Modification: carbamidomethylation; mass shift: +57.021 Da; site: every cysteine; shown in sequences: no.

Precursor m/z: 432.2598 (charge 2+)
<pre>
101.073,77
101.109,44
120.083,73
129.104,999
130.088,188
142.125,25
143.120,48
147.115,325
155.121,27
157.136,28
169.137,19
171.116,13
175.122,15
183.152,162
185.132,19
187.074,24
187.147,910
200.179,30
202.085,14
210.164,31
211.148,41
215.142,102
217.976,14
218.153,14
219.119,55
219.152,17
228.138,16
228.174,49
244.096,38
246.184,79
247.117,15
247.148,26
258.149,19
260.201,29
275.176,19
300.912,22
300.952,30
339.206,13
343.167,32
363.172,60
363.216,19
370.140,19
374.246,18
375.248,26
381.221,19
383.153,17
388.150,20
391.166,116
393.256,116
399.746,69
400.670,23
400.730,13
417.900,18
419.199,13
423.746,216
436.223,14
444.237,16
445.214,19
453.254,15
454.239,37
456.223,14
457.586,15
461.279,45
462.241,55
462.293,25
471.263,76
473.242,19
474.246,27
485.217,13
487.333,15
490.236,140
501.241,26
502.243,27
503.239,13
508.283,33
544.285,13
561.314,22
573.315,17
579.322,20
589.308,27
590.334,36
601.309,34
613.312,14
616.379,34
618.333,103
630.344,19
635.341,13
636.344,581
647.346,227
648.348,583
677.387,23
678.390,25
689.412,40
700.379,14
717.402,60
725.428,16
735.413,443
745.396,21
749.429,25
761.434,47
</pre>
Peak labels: y(1) +K = 147.12, y(2) +V = 246.18, y(3) +F = 393.26, y(4) +D = 508.28, y(5) +A = 579.32, y(6) +G = 636.34, y(7) +V = 735.41, b(2) +KV = 228.17, b(5) +GAD = 471.26, b(6) +F = 618.33, b(7) +V = 717.40, y(1)-H2O = 129.10, y(1)-NH3 = 130.09, y(5)-H2O = 561.31, b(2)-H2O = 210.16, b(2)-NH3 = 211.15, b(4)-NH3 = 339.21, b(5)-H2O = 453.25, b(5)-NH3 = 454.24, b(6)-NH3 = 601.31, b(7)-NH3 = 700.38, a(1) = 101.11, a(2) = 200.18, a(6) = 590.33, a(7) = 689.41, precursor-NH3++ = 423.75, VGA internal = 228.14, GAD internal = 244.10, VGAD internal = 343.17, GADF internal = 391.17, Imm-F = 120.08
Sequence: KVGADFVK
Match confidence: firm
Also possible: none
Intensity explained: 52%
Bond coverage: 7 of 7
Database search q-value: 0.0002
Protein: Deoxyribose-phosphate aldolase (deoC, A0AAW9JNJ1)
Residues: 147-154
Order not shown by the fragments: none

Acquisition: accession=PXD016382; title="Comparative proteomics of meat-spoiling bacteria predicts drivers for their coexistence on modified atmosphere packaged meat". Protease for the digest: trypsin. These are HCD spectra acquired on Q Exactive HF-X.